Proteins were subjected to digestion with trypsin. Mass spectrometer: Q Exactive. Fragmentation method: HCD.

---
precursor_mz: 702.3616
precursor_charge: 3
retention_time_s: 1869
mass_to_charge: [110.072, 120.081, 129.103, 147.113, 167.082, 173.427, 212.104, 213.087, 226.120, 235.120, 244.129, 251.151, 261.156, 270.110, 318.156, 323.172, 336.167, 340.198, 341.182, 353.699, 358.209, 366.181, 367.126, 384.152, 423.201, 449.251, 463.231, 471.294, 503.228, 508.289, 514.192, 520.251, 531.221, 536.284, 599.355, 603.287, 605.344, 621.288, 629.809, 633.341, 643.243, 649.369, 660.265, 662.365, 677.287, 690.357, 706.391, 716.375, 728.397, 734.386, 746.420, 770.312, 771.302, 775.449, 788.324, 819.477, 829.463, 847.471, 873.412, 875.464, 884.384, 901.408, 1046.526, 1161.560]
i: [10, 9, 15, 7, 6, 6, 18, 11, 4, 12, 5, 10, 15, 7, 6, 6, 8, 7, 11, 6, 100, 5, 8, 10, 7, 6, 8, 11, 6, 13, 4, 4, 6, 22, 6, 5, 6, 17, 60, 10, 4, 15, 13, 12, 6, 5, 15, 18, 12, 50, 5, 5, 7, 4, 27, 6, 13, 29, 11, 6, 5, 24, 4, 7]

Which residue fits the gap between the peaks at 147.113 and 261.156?
The peaks are 114.043 apart, matching asparagine (N) with residue mass 114.043.

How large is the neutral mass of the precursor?
The value is 2104.063 Da, the product of (m/z − 1.00728) and 3.

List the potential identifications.
1. TPHLDGLLPN(deam)GNFEQIPNK, probability 0.95

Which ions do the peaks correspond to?
110.072  imm(H)
120.081  imm(F)
129.103  y_1-H2O
147.113  y_1
212.104  internal-PN
213.087  internal-PN(deam)
235.120  internal-PH
244.129  y_2-NH3
251.151  internal-HL
261.156  y_2
270.110  internal-PN(deam)G
318.156  b_3-H2O
336.167  b_3
340.198  y_3-H2O
341.182  y_3-NH3
358.209  y_3
384.152  internal-PN(deam)GN
423.201  internal-HLDG
449.251  b_4
463.231  internal-PHLD
471.294  y_4
520.251  internal-PHLDG
531.221  internal-PN(deam)GNF
599.355  y_5
603.287  b_6-H2O
629.809  y_11^2
633.341  internal-PHLDGL
660.265  internal-PN(deam)GNFE
706.391  a_7
716.375  b_7-H2O
728.397  y_6
734.386  b_7
819.477  a_8
829.463  b_8-H2O
847.471  b_8
875.464  y_7
1046.526  y_9
1161.560  y_10